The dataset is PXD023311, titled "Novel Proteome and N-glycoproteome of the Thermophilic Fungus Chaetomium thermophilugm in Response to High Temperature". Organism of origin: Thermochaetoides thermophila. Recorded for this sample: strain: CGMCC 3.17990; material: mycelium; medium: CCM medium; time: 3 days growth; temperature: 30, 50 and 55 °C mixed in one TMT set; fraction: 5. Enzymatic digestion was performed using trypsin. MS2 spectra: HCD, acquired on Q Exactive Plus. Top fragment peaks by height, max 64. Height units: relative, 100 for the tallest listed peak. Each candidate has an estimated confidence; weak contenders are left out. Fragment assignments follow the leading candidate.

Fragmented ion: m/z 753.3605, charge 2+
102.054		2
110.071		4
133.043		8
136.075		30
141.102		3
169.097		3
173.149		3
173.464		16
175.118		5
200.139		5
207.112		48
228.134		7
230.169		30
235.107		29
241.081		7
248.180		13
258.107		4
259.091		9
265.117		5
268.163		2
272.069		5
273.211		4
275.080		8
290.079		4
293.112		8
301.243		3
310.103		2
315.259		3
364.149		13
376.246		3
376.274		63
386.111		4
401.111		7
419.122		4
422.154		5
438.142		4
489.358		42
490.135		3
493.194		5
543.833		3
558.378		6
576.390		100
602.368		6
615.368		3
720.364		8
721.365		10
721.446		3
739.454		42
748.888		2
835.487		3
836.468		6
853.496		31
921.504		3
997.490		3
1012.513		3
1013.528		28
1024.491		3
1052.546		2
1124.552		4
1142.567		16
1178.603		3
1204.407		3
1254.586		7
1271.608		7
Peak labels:
- 376.27: y1 +K(tmt)
- 489.36: y2 +L
- 576.39: y3 +S
- 739.45: y4 +Y
- 853.50: y5 +N
- 1013.53: y6 +C(cam)
- 1142.57: y7 +E
- 1271.61: y8 +E
- 235.11: b2 +AY
- 364.15: b3 +E
- 493.19: b4 +E
- 558.38: y3-H2O
- 721.45: y4-H2O
- 835.49: y5-H2O
- 836.47: y5-NH3
- 1124.55: y7-H2O
- 1254.59: y8-NH3
- 207.11: a2
- 241.08: int. EE-H2O
- 259.09: int. EE
- 265.12: int. YE-CO
- 272.07: int. EC(cam)-H2O
- 275.08: int. C(cam)N
- 290.08: int. EC(cam)
- 293.11: int. YE
- 401.11: int. EEC(cam)-H2O
- 419.12: int. EEC(cam)
- 422.15: int. YEE
- 438.14: int. C(cam)NY
- 102.05: imm. E
- 133.04: imm. C(cam)
- 136.08: imm. Y
- 230.17: intact tag
Ranked matches:
1. AYEEC(cam)NYSLK(tmt) (confidence 0.99)
Modifications: carbamidomethylation on C5 and a TMT 6/10/11-plex tag on K10 | Error: -0.4 ppm | Explained intensity: 81% | Cleavages seen: 8 of 9 | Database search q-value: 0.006 | From protein: MICOS complex subunit MIC10 (CTHT_0022940, G0S4I4) | Taxon: Chaetomium thermophilum | Observed mass: 1504.706 Da